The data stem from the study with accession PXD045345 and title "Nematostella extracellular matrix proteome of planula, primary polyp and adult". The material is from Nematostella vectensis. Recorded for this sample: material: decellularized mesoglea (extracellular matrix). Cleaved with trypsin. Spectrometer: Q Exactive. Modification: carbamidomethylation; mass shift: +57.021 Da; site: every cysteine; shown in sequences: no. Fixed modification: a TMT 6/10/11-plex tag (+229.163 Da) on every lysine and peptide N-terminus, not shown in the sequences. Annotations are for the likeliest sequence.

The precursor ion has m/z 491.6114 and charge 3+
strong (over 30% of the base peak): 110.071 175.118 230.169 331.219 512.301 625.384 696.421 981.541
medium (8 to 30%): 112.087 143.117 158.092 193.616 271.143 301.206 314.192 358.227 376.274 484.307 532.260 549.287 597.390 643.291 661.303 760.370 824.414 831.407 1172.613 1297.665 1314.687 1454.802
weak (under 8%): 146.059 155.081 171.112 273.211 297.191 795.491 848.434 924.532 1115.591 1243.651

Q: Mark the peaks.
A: 175.118 [y1+ +R]; 331.219 [y2+ +R]; 549.287 [y3+ +W[Dioxidation]]; 848.434 [y6+ +AVE]; 1115.591 [y9+ +PGI]; 1172.613 [y10+ +G]; 301.206 [b1+ +A]; 358.227 [b2+ +G]; 512.301 [b4+ +PG]; 625.384 [b5+ +I]; 696.421 [b6+ +A]; 795.491 [b7+ +V]; 924.532 [b8+ +E]; 158.092 [y1-NH3+]; 314.192 [y2-NH3+]; 532.260 [y3-NH3+]; 661.303 [y4-NH3+]; 760.370 [y5-NH3+]; 831.407 [y6-NH3+]; 273.211 [a1+]; 484.307 [a4+]; 597.390 [a5+]; 143.117 [int. GI-CO]; 155.081 [int. GP]; 171.112 [int. GI]; 112.087 [imm R-NH3]; 230.169 [whole tag]

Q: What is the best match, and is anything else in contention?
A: AGPGIAVEW[Dioxidation]RR - 0.90

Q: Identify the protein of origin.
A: Laminin G domain-containing protein (NEMVEDRAFT_v1g205490, A7S1U8), residues 327 to 337.

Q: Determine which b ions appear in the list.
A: b1, b2, b4, b5, b6, b7 and b8.

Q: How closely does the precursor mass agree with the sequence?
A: Theory gives m/z 491.6106; the error is then +1.7 ppm.